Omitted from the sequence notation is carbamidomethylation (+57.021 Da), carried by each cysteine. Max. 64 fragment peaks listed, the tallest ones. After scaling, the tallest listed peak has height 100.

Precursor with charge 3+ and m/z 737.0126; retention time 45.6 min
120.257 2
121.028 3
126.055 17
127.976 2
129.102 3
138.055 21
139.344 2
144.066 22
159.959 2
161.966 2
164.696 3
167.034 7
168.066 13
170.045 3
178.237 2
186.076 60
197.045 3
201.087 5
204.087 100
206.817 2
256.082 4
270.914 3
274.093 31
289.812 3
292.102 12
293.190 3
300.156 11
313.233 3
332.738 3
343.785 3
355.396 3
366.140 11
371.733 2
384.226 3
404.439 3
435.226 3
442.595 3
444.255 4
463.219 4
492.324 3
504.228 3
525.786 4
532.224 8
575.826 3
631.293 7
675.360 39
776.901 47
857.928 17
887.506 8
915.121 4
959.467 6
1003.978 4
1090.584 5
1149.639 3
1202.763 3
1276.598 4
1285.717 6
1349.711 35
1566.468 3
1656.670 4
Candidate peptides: not identified
Measured neutral mass: 2208.016 Da

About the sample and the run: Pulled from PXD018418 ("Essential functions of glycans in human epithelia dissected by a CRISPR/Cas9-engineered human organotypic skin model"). The sample comes from Homo sapiens. Conditions of this sample: run type: fraction series; strain: N/TERT-1 keratinocytes; material: cells; medium: Keratinocyte Serum-free Medium; extract: Jacalin LWAC O-GalNAc glycopeptide enrichment after neuraminidase; fraction: high pH fraction 4. Digestion: trypsin. The instrument was Orbitrap Fusion Lumos.